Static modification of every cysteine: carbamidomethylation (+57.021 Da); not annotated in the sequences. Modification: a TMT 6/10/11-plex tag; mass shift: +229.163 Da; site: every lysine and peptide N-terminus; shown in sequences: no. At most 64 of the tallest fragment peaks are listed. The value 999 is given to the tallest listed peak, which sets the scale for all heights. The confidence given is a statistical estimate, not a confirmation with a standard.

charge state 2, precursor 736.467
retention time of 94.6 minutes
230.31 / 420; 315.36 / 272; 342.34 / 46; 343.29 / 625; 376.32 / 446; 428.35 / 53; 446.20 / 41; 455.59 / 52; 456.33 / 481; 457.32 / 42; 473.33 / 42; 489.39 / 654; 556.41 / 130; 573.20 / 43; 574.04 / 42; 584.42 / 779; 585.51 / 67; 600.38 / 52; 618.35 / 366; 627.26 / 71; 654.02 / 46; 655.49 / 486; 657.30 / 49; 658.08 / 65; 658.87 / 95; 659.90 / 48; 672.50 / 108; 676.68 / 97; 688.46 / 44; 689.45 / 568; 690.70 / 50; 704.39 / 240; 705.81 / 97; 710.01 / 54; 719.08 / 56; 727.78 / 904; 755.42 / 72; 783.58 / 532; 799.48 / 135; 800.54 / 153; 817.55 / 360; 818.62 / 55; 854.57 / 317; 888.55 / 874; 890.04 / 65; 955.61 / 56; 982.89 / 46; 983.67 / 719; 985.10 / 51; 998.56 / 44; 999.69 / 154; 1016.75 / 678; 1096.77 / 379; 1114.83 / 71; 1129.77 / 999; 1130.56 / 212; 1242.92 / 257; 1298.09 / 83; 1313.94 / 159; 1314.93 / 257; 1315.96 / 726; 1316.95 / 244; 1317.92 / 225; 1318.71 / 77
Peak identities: 376.32: y1, 489.39: y2, 618.35: y3, 689.45: y4, 817.55: y5, 888.55: y6, 1016.75: y7, 1129.77: y8, 343.29: b1, 456.33: b2, 584.42: b3, 655.49: b4, 783.58: b5, 854.57: b6, 983.67: b7, 1096.77: b8, 600.38: y3-H2O, 672.50: y4-NH3, 799.48: y5-H2O, 800.54: y5-NH3, 998.56: y7-H2O, 999.69: y7-NH3, 315.36: a1, 428.35: a2, 556.41: a3, 955.61: a7, 727.78: parent-H2O^2, 457.32: b2 isotope, 585.51: b3 isotope, 818.62: y5 isotope
Shortlist: {"ILQAQAELK": 0.99}
Modifications: only the fixed ones
Calculated monoisotopic mass: 1470.9176 Da
Share of listed intensity explained: 73%
Bond coverage: 8 of 8
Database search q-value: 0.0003
Source protein: Uncharacterized protein (PAPYR_10927, A0ABQ8UAN0)
Position in protein: 335-343
Measured neutral mass: 1470.919 Da

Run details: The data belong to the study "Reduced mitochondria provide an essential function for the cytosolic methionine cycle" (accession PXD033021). The material is from Paratrimastix pyriformis. Protein digestion was performed with trypsin. Tandem mass spectra were obtained on Orbitrap Fusion by means of CID fragmentation. Fragment masses are of low resolution, good to about 0.5 m/z.